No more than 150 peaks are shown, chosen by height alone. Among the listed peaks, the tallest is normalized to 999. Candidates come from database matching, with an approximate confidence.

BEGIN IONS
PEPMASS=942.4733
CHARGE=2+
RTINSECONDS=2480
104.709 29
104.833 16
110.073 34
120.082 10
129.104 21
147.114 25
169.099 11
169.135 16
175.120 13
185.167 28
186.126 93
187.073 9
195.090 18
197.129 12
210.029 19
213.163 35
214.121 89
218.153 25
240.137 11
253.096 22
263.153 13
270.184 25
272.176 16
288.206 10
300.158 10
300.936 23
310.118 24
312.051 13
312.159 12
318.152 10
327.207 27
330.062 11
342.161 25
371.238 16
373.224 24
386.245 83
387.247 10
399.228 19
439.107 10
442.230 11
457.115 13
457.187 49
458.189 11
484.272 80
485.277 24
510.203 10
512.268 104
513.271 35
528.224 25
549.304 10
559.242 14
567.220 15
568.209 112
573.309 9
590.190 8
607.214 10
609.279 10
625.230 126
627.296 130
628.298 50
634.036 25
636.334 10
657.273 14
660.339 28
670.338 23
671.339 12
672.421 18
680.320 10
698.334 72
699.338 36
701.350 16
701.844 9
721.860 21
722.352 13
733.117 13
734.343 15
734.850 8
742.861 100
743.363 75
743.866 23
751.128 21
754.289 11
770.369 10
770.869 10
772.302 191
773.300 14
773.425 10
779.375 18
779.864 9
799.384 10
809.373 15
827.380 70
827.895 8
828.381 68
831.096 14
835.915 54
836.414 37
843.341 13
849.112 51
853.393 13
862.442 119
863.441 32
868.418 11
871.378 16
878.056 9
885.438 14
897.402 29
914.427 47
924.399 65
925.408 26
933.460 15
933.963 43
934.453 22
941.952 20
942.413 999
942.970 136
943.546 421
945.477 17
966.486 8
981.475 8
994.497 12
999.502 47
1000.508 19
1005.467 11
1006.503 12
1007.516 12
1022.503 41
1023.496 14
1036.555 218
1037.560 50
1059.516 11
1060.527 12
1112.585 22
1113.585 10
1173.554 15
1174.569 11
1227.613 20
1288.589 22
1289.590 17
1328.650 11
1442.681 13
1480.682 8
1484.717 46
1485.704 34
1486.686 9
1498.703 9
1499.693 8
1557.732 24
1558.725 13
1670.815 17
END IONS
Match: NVLDNTDIHPESYPAAK
How sure: almost certain, 99%
Modified residues: none
Elemental formula: C82H126N22O29
Mass error: +13.8 ppm
Intensity explained: 19%
Bonds covered: 13 of 16
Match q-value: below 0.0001
Taxon: Leuconostoc gelidum
Measured neutral mass: 1882.932 Da
Assignments:
- 147.114: y(1)
- 218.153: y(2)
- 386.245: y(4)
- 549.304: y(5)
- 636.334: y(6)
- 862.442: y(8)
- 999.502: y(9)
- 1112.585: y(10)
- 1227.613: y(11)
- 1328.650: y(12)
- 721.860: y(13)^2+
- 1557.732: y(14)
- 779.375: y(14)^2+
- 1670.815: y(15)
- 835.915: y(15)^2+
- 214.121: b(2)
- 327.207: b(3)
- 442.230: b(4)
- 885.438: b(8)
- 1022.503: b(9)
- 1498.703: b(13)
- 129.104: y(1)-H2O
- 770.369: y(14)-H2O^2+
- 868.418: b(8)-NH3
- 1005.467: b(9)-NH3
- 1480.682: b(13)-H2O
- 186.126: a(2)
- 933.460: p-H2O^2+
- 933.963: p-NH3^2+
- 240.137: PAA internal
- 110.073: imm H
- 387.247: y(4) M+1
- 770.869: y(14)-H2O^2+ M+1
- 836.414: y(15)^2+ M+1
- 863.441: y(8) M+1
- 1000.508: y(9) M+1
- 1113.585: y(10) M+1
- 1558.725: y(14) M+1

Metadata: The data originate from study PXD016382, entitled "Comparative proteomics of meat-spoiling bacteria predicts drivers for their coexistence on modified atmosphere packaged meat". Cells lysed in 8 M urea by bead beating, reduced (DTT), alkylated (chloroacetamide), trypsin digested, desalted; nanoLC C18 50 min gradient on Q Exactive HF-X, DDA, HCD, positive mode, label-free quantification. The sample: material: bacterial cells; medium: meat simulation medium; time: exponential growth phase. Peptides were generated by digestion with trypsin. Fragmentation by HCD; spectra measured on Q Exactive HF-X.